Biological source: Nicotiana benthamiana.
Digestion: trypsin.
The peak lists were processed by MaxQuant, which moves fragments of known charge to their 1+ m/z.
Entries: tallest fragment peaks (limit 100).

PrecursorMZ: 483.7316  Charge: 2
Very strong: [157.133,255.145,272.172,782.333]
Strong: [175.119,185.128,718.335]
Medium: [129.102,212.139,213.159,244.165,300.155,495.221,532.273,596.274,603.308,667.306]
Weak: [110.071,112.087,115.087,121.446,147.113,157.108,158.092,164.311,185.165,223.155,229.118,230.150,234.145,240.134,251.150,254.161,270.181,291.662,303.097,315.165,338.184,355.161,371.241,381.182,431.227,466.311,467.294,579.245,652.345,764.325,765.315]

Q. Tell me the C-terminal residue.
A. K, that is, lysine.

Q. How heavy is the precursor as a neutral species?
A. From (m/z − 1.00728) × 2 we get 965.449 Da.

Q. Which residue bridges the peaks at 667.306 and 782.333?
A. Spacing 115.027 -> aspartate (D), residue mass 115.027.

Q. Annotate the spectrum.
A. 147.113 = y1 +K, 234.145 = y2 +S, 381.182 = y3 +M[Oxidation], 495.221 = y4 +N, 596.274 = y5 +T, 667.306 = y6 +A, 782.333 = y7 +D, 185.128 = b2 +AL, 300.155 = b3 +D, 129.102 = y1-H2O, 431.227 = y4-CH4SO, 532.273 = y5-CH4SO, 579.245 = y5-NH3, 603.308 = y6-CH4SO, 718.335 = y7-CH4SO, 764.325 = y7-H2O, 157.133 = a2, 229.118 = int LD

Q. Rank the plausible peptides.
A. ALDATNM[Oxidation]SK [99%]

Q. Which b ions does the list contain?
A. b2 and b3.

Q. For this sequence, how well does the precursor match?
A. From the calculated m/z, 483.7317, an error of -0.2 ppm follows.

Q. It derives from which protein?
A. Serine/arginine-rich splicing factor RS31-like isoform X1 (LOC104243504, A0A1U7YCM9, Nicotiana sylvestris), residues 143 to 151 (shared; other genes: 1).